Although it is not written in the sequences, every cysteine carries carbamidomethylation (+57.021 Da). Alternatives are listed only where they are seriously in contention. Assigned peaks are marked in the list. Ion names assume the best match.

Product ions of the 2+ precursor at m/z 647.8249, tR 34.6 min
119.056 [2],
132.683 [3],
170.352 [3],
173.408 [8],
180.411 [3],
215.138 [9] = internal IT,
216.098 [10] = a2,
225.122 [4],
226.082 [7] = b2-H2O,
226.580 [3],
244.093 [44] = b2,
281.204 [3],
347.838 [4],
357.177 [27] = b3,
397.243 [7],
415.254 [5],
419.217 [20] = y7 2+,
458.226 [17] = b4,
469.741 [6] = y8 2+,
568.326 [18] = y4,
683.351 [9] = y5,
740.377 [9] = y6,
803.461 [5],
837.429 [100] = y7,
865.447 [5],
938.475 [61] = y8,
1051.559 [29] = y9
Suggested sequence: NEITPGN[Deamidated]FVFR [99%]
Molecular formula: C59H87N15O18
Calculated monoisotopic mass: 1293.6354 Da
Precursor error: -0.1 ppm
Share of listed intensity explained: 87%
Backbone bonds with an ion: 6 of 10
Species: Ferrimicrobium acidiphilum

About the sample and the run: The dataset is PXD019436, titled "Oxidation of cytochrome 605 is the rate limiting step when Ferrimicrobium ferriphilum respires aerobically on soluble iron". The sample was prepared from Ferrimicrobium acidiphilum DSM 19497. Proteolysis was carried out with trypsin. Fragmentation: HCD; instrument: Orbitrap Fusion.